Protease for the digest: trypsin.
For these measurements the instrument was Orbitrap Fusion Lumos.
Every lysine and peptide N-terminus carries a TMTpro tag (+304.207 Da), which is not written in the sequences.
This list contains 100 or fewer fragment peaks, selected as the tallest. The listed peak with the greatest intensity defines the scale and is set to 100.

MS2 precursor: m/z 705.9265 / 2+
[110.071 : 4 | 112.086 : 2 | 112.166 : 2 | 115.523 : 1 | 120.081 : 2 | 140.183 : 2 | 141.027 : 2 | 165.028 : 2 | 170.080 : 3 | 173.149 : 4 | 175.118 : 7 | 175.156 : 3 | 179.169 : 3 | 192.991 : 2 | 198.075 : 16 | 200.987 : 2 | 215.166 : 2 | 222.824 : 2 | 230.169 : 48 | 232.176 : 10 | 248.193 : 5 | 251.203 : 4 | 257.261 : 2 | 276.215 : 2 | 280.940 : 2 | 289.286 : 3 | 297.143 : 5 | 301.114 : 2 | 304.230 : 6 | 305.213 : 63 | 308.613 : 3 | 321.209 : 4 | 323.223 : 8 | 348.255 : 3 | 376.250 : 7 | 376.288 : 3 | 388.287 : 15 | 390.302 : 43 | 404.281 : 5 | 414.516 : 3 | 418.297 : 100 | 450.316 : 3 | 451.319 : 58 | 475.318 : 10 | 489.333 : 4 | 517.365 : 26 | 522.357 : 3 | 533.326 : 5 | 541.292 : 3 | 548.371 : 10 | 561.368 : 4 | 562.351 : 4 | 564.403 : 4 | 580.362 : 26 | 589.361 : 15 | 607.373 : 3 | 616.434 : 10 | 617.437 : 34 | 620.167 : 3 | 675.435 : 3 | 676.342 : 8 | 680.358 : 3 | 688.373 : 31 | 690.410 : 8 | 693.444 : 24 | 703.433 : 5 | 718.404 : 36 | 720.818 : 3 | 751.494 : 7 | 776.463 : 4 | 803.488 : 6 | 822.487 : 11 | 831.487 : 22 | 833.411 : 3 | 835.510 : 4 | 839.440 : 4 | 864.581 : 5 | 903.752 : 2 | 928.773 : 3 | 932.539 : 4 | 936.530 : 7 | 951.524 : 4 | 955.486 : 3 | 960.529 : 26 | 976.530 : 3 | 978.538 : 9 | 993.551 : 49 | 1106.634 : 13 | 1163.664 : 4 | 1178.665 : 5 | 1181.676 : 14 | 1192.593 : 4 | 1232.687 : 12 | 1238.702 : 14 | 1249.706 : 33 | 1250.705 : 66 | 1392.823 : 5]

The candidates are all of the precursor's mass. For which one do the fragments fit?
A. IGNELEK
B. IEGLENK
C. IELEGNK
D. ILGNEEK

A, which is IGNELEK.

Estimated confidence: 99%
What each peak is: 301.114 -> internal GNE, 305.213 -> intact tag, 390.302 -> a1, 418.297 -> b1, 451.319 -> y1, 475.318 -> b2, 561.368 -> a3, 562.351 -> y2-H2O, 580.362 -> y2, 589.361 -> b3, 675.435 -> y3-H2O, 690.410 -> a4, 693.444 -> y3, 718.404 -> b4, 803.488 -> a5, 822.487 -> y4, 831.487 -> b5, 932.539 -> a6, 936.530 -> y5, 960.529 -> b6, 976.530 -> y6-NH3, 993.551 -> y6